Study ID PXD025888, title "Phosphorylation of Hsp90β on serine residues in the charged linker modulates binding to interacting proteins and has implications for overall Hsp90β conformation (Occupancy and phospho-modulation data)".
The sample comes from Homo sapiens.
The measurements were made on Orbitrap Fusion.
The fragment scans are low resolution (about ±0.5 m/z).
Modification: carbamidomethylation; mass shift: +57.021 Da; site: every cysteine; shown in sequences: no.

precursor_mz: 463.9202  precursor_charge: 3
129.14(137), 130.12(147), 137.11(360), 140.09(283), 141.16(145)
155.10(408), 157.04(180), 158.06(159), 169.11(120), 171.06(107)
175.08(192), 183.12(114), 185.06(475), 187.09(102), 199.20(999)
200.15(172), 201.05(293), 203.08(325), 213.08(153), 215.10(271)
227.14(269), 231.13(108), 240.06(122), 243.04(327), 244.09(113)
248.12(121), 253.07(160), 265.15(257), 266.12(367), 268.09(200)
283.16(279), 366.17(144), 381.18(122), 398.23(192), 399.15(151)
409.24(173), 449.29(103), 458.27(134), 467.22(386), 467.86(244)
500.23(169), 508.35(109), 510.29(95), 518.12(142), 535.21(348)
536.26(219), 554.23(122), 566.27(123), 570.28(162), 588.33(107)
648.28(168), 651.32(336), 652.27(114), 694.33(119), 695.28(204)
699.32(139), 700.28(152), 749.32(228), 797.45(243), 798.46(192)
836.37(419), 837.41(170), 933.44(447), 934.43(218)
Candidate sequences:
1. LLETPSTLHDQK[+8.0142] (confidence 99%)
Modified residues: a heavy SILAC label on K12
Formula: C54[13C]6H100N14[15N]2O21
Calculated mass: 1388.7391 Da
Precursor error: -0.2 ppm
Protein's organism: Homo sapiens
Neutral mass: 1388.739 Da
Order not shown by the fragments: E3-T4
Fragment assignments: y1-H2O 137.11, y1 155.10, a2 199.20, b2 227.14, y2-H2O 265.15, y2-NH3 266.12, y4++ 268.09, y2 283.16, y3-NH3 381.18, y3 398.23, y8++ 467.22, y4 535.21, b5 or b10++ 554.23, y5 648.28, y6 749.32, y7 836.37, y7 isotope 837.41, y8 933.44, y8 isotope 934.43